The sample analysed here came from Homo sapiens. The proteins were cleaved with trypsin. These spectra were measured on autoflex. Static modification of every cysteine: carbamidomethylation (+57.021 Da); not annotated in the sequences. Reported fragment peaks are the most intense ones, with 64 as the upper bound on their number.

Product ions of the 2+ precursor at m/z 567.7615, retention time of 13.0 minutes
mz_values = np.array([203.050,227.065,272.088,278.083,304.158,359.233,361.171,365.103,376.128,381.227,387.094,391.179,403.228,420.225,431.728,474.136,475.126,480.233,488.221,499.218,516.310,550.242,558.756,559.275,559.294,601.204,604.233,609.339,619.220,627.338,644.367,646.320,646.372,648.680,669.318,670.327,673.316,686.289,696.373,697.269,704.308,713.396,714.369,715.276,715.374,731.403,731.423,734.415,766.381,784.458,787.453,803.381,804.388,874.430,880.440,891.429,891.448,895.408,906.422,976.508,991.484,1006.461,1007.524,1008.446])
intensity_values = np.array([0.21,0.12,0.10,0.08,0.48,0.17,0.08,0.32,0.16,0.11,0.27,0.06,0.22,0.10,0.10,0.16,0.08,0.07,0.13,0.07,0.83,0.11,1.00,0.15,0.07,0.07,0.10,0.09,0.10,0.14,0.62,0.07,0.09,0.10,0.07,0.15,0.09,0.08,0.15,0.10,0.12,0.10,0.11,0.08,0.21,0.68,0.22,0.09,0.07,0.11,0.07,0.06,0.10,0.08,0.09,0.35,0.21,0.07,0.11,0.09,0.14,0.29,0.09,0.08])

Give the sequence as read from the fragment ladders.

A precursor at m/z 567.7615 with charge 2+ means a neutral mass of 1133.508 Da.

y series, reading in from the C-terminus, initial value water plus a proton (19.018):
y2 304.158: +285.140 = maybe E + R, or V + W; order not shown
y3 403.228: +99.070 = V
y4 516.310: +113.082 = L/I
y5 644.367: +128.057 = Q
y6 731.403: +87.036 = S
y7 891.429: +160.026 = C(+57.02)
y8 1006.461: +115.032 = D
Interval from the last y ion to the full peptide (MH+): 128.05 = Q

So far the sequence reads QDCSQLV(285.140 Da), with masses in place of the unread parts. Read L as L or I.

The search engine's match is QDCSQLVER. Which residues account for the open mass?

ER accounts for the 285.140 gap (calc. 285.144).
The whole peptide comes to 1133.514 Da, against 1133.508 measured.

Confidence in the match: very strong
Interpreted peaks:
227.065  b2-NH3
304.158  y2
376.128  a3
387.094  b3-NH3
403.228  y3
516.310  y4
558.756  prec-H2O(2+)
601.204  b5-H2O
619.220  b5
627.338  y5-NH3
644.367  y5
713.396  y6-H2O
714.369  y6-NH3
715.276  b6-NH3
731.403  y6
891.429  y7
1006.461  y8